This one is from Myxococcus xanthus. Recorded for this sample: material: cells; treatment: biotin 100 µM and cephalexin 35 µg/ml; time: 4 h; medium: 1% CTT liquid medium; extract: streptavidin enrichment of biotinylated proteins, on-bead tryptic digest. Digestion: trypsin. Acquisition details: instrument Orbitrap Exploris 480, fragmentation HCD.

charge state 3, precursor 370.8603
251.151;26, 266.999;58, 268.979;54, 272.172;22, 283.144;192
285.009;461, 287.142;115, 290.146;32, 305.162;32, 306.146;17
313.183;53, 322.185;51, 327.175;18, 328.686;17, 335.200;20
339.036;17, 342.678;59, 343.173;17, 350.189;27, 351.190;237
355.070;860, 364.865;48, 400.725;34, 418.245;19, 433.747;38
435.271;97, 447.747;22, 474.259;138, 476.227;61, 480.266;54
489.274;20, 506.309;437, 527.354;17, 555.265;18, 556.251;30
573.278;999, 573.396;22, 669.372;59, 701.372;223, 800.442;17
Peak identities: 283.144: a2 | 287.142: y4²⁺ | 290.146: y2 | 342.678: y5-NH3²⁺ | 351.190: y5²⁺ | 400.725: y6²⁺ | 474.259: y7²⁺ | 476.227: y3 | 555.265: y4-H2O | 556.251: y4-NH3 | 573.278: y4 | 701.372: y5 | 800.442: y6
Possible identities:
- YFVKPWDR: 90%
PTMs: none
Theoretical neutral mass: 1109.5658 Da
Matched intensity: 45%
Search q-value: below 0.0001
Observed mass: 1109.559 Da
Order taken from the database: D7-R8